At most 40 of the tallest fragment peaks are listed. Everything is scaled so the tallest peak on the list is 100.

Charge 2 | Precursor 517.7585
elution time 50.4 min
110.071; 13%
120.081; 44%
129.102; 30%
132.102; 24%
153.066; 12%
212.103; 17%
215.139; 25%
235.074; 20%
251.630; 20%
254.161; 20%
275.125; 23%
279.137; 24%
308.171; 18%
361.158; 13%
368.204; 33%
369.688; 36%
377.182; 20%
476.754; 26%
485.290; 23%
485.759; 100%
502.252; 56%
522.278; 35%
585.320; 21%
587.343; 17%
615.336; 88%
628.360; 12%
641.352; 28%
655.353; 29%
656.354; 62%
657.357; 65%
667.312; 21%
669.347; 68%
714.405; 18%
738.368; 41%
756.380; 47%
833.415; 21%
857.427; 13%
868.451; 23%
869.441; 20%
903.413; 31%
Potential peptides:
* RPNPGFSM[Oxidation]L [0.99]
Mods: oxidation on M8 | Calculated mass: 1033.5015 Da | Explained intensity: 46% | Cleavages seen: 6 of 8 | Protein match: Adipocyte plasma membrane-associated protein (APMAP, Q9HDC9) | Position in protein: 324-332 | Measured neutral mass: 1033.502 Da | Order not fixed by the main ion series: R1-P2, P4-G5
Marked peaks:
| m/z | ion |
|---|---|
| 132.102 | y1 |
| 279.137 | y2 |
| 667.312 | y6 |
| 254.161 | b2 |
| 368.204 | b3 |
| 522.278 | b5 |
| 669.347 | b6 |
| 756.380 | b7 |
| 903.413 | b8 |
| 215.139 | y2-64 |
| 738.368 | b7-18 |
| 369.688 | b7-18(2+) |
| 641.352 | a6 |
| 485.759 | precursor-64(2+) |
| 120.081 | Imm-F |

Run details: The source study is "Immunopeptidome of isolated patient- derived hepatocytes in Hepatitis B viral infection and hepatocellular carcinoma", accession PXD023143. The sample was taken from Homo sapiens. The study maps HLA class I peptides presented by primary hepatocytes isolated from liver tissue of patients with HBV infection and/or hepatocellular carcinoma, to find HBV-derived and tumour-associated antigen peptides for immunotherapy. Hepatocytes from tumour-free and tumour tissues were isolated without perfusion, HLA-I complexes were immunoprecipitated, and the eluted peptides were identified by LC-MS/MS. Recorded for this sample: extract: HLA-I bound peptides (immunoprecipitation). Measurement was carried out with no protease digestion. Mass spectrometer: Orbitrap Fusion Lumos. Fragmentation method: HCD.